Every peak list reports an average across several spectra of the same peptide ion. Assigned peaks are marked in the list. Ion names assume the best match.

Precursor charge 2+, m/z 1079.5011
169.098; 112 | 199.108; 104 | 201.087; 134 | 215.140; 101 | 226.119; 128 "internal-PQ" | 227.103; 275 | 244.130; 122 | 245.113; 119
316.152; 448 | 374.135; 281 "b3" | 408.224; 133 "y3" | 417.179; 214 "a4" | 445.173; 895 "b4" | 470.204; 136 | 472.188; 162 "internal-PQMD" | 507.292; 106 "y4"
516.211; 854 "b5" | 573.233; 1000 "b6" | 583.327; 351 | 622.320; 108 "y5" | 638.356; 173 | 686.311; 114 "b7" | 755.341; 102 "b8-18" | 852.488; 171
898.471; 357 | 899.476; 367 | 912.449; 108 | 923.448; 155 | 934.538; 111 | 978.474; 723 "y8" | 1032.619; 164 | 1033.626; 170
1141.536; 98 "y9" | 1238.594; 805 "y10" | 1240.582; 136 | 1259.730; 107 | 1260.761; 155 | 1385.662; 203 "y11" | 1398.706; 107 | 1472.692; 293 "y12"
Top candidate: E(-18.01)FDAAGISFPYPQMDVNFK (confidence 0.99)
Modifications: cyclisation to pyroglutamate on E1
Elemental formula: C101H140N22O29S
Matched intensity: 60%
Bond coverage: 12 of 18
Protein match: Small-conductance mechanosensitive channel (mscS, P0C0S1)
Location: 260-278
Order not shown by the fragments: E1-D3, P12-M14, N17-K19

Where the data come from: Sample species: Escherichia coli. MS/MS fragmentation: HCD.